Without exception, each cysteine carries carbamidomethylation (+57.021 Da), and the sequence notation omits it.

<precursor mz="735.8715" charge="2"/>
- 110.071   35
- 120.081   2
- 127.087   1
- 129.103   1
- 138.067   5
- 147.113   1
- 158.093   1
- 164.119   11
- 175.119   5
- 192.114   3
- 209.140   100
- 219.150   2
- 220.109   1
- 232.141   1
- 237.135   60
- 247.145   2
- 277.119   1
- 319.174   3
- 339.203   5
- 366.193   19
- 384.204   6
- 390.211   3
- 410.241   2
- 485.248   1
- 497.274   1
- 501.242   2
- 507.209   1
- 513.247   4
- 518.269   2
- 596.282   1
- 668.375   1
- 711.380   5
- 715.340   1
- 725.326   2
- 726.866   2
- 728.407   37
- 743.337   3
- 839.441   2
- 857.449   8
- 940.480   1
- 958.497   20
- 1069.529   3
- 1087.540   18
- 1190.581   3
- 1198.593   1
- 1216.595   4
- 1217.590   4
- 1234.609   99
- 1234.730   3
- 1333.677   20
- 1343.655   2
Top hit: HVFETEPLQASGR
Reliability: very strong, 99%
PTMs: none | Share of listed intensity explained: 93% | Bond coverage: 11 of 12 | From protein: Xin actin-binding repeat-containing protein 1 (XIRP1, Q702N8) | Protein positions: 661-673 | Measured neutral mass: 1469.728 Da
What each peak is: 110.07 immonium H, 120.08 immonium F, 158.09 y1-NH3+, 175.12 y1+, 209.14 a2+, 219.15 internal VF-CO, 232.14 y2+, 237.14 b2+, 247.15 internal VF, 277.12 internal FE, 319.17 y3+, 339.20 internal PLQ, 366.19 b3-H2O+, 384.20 b3+, 390.21 y4+, 410.24 internal PLQA, 485.25 a4+, 497.27 internal PLQAS, 501.24 y5-NH3+, 507.21 internal FETE, 513.25 b4+, 518.27 y5+, 596.28 b5-H2O+, 711.38 y7-NH3+, 715.34 a6+, 725.33 b6-H2O+, 726.87 precursor-H2O++, 728.41 y7+, 743.34 b6+, 839.44 y8-H2O+, 857.45 y8+, 940.48 y9-H2O+, 958.50 y9+, 1069.53 y10-H2O+, 1087.54 y10+, 1216.60 y11-H2O+, 1217.59 y11-NH3+, 1234.61 y11+, 1333.68 y12+

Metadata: Sample species: Homo sapiens. Experimental condition: clinical group: histologically normal; time: adult; material: heart; extract: SDS-PAGE gel protein fractionation; method: gel fractionation, LTQ Orbitrap Elite; fraction: 01. The enzyme used for digestion was trypsin. Ion dissociation was performed by HCD.